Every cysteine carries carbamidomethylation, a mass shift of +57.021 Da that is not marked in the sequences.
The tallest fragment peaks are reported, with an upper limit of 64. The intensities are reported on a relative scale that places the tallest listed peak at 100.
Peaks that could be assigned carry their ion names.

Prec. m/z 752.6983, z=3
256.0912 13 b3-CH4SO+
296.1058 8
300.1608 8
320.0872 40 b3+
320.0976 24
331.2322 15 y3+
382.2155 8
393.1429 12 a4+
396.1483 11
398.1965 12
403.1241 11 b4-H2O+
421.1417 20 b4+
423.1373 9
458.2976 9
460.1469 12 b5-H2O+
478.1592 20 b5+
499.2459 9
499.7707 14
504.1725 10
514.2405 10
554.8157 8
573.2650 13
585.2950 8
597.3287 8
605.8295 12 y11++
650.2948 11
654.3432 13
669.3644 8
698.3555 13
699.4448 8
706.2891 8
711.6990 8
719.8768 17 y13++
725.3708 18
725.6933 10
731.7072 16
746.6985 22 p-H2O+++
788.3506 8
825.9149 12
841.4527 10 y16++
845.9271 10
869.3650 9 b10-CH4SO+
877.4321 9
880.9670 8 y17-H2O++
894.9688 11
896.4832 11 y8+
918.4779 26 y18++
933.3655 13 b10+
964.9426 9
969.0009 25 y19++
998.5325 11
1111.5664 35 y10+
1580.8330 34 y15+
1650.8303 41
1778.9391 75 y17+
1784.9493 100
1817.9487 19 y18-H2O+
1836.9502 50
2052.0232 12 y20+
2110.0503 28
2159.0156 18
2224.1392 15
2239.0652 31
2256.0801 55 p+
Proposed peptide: M[+15.9949]GDTGPTAADLVNTLDHAELAK 99%
Mods: oxidation on M1
Chemical formula: C94H154N26O36S
Theoretical neutral mass: 2255.0740 Da
Bonds covered: 12 of 21
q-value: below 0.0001
Protein match: Ribosomal RNA small subunit methyltransferase H (rsmH, B8H0A2)
Protein positions: 120-141
Taxon: Caulobacter vibrioides

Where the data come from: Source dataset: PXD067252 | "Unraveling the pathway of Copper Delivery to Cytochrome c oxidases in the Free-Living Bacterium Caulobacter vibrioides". Sample from Caulobacter vibrioides NA1000. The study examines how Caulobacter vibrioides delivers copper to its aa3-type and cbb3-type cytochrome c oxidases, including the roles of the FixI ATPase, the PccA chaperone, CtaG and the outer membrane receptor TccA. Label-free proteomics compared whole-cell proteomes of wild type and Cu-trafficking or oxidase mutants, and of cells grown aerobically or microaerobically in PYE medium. Experimental condition: strain: NA1000; material: whole cells. enzyme=trypsin. The experiment used timsTOF Pro as its mass spectrometer.